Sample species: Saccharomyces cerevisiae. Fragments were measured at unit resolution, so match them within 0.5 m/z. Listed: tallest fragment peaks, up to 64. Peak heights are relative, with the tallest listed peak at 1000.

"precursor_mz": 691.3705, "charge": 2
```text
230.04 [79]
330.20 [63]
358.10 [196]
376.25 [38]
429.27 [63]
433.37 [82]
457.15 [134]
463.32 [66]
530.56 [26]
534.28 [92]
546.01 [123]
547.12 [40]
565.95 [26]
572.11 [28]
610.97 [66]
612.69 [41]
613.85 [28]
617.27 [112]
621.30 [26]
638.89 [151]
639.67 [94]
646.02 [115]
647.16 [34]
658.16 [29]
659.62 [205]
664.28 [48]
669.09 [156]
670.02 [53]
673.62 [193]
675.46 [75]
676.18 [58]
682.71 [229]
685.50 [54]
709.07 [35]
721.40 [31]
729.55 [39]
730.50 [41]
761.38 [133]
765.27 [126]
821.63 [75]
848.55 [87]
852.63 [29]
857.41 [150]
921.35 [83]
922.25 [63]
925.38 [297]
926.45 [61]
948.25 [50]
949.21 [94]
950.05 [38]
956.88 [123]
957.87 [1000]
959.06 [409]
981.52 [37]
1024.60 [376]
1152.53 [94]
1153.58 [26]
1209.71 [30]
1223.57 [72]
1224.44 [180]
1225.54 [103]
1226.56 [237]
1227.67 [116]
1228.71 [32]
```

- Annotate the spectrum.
  376.25 → y1+ +K[TMT6plex]
433.37 → y2+ +G
534.28 → y3+ +T
765.27 → y5+ +AC[Carbamidomethyl]
925.38 → y6+ +C[Carbamidomethyl]
463.32 → y6++
1024.60 → y7+ +V
358.10 → b1+ +[TMT6plex]-Q
457.15 → b2+ +V
617.27 → b3+ +C[Carbamidomethyl]
949.21 → b6+ +AC[Carbamidomethyl]T
676.18 → y4-H2O+
330.20 → a1+
429.27 → a2+
921.35 → a6+
926.45 → y6+ M+1
950.05 → b6+ M+1

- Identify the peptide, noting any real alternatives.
  [TMT6plex]-QVC[Carbamidomethyl]AC[Carbamidomethyl]TGK[TMT6plex] (almost certain)

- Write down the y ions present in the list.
  y1, y2, y3, y5, y6 and y7.